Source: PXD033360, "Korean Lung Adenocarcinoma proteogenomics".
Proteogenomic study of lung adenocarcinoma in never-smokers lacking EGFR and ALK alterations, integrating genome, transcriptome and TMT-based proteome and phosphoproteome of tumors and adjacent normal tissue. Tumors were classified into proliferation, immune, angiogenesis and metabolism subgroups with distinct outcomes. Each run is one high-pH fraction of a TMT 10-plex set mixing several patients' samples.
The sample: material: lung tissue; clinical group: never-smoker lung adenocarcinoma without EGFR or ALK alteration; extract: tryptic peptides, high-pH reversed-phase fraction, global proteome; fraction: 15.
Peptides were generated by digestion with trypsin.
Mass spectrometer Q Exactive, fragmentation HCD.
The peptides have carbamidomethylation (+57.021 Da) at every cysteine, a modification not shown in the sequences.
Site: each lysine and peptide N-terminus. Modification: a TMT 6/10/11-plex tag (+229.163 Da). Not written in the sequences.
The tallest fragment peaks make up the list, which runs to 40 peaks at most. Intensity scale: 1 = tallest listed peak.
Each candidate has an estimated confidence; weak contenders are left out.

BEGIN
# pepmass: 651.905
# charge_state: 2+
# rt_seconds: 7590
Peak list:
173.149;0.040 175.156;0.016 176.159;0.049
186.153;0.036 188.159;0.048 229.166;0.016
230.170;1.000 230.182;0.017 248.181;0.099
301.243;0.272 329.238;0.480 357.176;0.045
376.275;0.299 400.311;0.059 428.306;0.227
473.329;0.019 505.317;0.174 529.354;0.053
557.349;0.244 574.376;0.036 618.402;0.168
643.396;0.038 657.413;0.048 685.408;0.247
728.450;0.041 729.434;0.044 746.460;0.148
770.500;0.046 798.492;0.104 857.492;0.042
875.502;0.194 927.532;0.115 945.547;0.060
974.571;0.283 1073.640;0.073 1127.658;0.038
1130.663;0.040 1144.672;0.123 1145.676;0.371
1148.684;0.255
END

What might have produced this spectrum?
VVEQLEK, confident

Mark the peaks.
230.170 (intact tag) | 301.243 (a1) | 329.238 (b1) | 357.176 (int(VEQ)) | 376.275 (y1) | 400.311 (a2) | 428.306 (b2) | 505.317 (y2) | 529.354 (a3) | 557.349 (b3) | 618.402 (y3) | 643.396 (precursor-17^2) | 657.413 (a4) | 685.408 (b4) | 728.450 (y4-18) | 729.434 (y4-17) | 746.460 (y4) | 770.500 (a5) | 798.492 (b5) | 857.492 (y5-18) | 875.502 (y5) | 927.532 (b6) | 974.571 (y6)